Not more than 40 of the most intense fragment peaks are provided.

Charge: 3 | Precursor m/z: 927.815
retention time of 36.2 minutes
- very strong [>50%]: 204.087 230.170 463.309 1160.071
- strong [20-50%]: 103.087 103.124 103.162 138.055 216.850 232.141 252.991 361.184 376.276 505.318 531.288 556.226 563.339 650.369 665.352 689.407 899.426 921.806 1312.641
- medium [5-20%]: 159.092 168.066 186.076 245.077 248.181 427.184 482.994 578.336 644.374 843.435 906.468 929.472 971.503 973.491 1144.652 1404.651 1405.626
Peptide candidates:
* [TMT6plex]-NEQELQSAC[Carbamidomethyl]DALK[TMT6plex]EEN[Deamidated]SK[TMT6plex] (0.85)
Modified residues: a TMT 6/10/11-plex tag on the N-terminus, carbamidomethylation on C9, a TMT 6/10/11-plex tag on K13, deamidation on N16 and a TMT 6/10/11-plex tag on K18; Share of listed intensity explained: 35%; Bond coverage: 6 of 17; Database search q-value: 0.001; Protein's organism: Rattus norvegicus; Observed mass: 2780.423 Da
Peak assignments: 230.170 tag ion | 376.276 y1 | 463.309 y2 | 578.336 y3 | 689.407 y8(2+) | 843.435 b5 | 921.806 prec-18(3+) | 971.503 b6 | 1160.071 b16(2+) | 1404.651 b10

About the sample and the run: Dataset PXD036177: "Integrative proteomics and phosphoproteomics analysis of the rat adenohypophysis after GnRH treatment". Sample source (organism): Rattus norvegicus. Protein cleavage by trypsin. The instrument was Q Exactive HF, and the fragmentation method was HCD.